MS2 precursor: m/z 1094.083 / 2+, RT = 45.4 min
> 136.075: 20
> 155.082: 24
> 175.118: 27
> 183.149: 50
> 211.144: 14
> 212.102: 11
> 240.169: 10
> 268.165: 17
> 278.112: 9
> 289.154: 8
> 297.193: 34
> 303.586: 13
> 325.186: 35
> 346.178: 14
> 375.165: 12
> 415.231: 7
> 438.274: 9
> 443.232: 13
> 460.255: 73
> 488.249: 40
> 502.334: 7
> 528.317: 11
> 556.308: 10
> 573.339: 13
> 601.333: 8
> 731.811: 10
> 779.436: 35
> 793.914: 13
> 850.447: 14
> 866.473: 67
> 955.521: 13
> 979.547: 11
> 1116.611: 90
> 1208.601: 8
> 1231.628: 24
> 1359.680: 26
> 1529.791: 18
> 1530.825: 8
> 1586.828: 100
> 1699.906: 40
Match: YGGPIIGGIQDHISGGYLLTR
Reliability: very high, 99%
Alternative assignments: none close
PTMs: none | Elemental formula: C99H155N27O29 | Share of listed intensity explained: 85% | Bonds covered: 13 of 20 | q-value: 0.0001 | Order not fixed by the main ion series: Y1-G3, G8-I9, G15-Y17, L18-T20
Annotated peaks: y15 at 1586.828, y10 at 1116.611, a5 at 460.255, y8 at 866.473, PI-CO internal at 183.149, y16 at 1699.906, b5 at 488.249, y7 at 779.436, GGPI internal at 325.186, y1 at 175.118, y12 at 1359.680, GP internal at 155.082, y11 at 1231.628, imm. Y at 136.075, y14 at 1529.791, GPI internal at 268.165, PI internal at 211.144, y16++ at 850.447, a6 at 573.339, y15++ at 793.914, y18++ at 955.521, b4 at 375.165, y9 at 979.547, GGP internal at 212.102, b3 at 278.112, b12 at 1208.601, b6 at 601.333, y4 at 502.334

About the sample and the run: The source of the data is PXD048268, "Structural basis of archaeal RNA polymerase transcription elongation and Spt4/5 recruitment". Organism of origin: Pyrococcus furiosus. Experimental condition: material: His-tag affinity eluate from cell lysate; genotype: His-tagged rpoD (RNA polymerase subunit D); treatment: pulldown bait: His-tagged RNA polymerase; time: 12 hours growth; medium: half-strength SME with yeast extract, peptone, pyruvate; setting: 95 °C, anaerobic. The sample was digested using trypsin. Source instrument: Q Exactive HF.